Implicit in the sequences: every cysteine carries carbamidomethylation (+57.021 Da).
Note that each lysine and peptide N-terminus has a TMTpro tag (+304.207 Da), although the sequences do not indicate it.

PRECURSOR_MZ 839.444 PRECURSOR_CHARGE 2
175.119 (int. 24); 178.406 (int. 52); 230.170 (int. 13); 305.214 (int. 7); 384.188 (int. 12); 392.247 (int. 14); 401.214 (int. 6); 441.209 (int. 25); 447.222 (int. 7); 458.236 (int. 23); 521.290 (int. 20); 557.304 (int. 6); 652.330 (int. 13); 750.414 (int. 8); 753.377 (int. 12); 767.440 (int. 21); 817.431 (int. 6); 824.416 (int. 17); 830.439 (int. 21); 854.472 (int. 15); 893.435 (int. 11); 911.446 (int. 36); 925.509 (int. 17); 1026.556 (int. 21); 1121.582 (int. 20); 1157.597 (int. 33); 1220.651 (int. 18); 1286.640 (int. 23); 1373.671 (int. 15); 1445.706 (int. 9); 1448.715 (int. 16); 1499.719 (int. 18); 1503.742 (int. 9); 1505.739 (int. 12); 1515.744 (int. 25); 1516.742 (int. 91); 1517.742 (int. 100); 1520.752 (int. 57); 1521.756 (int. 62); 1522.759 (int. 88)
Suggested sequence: SEMTASPLVGPER
ID confidence: firm
Modified residues: only the fixed ones
Elemental formula: C65[13C]7H121N17[15N]2O24S
Theoretical neutral mass: 1676.8728 Da
Backbone bonds with an ion: 10 of 12
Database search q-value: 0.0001
Source protein: Serine/threonine-protein kinase MARK1 (MARK1, Q9P0L2)
Residues: 470-482
Residues the ladder does not order: P7-L8, P11-E12
Marked peaks:
175.119: y1
305.214: whole tag
384.188: y3-17
392.247: b1
401.214: y3
441.209: y4-17
458.236: y4
521.290: b2
557.304: y5
652.330: b3
750.414: y7-17
753.377: b4
767.440: y7
824.416: b5
830.439: p-18(2+)
854.472: y8
893.435: b6-18
911.446: b6
925.509: y9
1026.556: y10
1121.582: b8
1157.597: y11
1220.651: b9
1286.640: y12

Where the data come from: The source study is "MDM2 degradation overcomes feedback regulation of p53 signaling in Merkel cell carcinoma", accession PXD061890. Species of origin: Homo sapiens. The peptides result from digestion with trypsin. How were the spectra acquired? On Orbitrap Fusion Lumos, using HCD.